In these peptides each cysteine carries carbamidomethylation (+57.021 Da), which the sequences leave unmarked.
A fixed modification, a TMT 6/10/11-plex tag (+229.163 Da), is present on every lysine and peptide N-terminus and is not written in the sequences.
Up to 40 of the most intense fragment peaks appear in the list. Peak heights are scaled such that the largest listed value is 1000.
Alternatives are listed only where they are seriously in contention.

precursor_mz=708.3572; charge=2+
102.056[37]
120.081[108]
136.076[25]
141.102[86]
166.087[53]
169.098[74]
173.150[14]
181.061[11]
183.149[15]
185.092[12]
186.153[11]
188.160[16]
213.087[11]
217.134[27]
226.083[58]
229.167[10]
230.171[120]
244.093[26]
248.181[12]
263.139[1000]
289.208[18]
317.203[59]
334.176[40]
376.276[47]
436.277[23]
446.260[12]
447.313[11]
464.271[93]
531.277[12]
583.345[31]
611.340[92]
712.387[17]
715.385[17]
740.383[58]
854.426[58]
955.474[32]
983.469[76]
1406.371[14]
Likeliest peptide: SFFENEVAPF
Conf.: 99%
Also possible: nothing close
Modified residues: only the fixed ones; Elemental formula: C65[13C]4H95N12[15N]O19; Theoretical neutral mass: 1414.6972 Da; Share of listed intensity explained: 89%; Precursor neutral mass: 1414.700 Da; Termini: one end was not made by the enzyme
Interpreted peaks: {"y2": 263.139, "cleaved tag": 230.171, "F immonium": 120.081, "b2": 464.271, "b3": 611.340, "internal-AP-28": 141.102, "b6": 983.469, "internal-AP": 169.098, "b1": 317.203, "b4": 740.383, "internal-EN-18": 226.083, "b5": 854.426, "y1": 166.087, "y3": 334.176, "E immonium": 102.056, "a6": 955.474, "a3": 583.345, "internal-EN": 244.093, "a2": 436.277, "a1": 289.208, "a4": 712.387, "b2-18": 446.260}

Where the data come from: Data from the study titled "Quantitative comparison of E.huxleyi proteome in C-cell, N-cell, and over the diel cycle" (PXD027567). The origin of the sample is Emiliania huxleyi. The proteins underwent trypsin digestion. Precursors were fragmented using HCD; instrument: Q Exactive HF.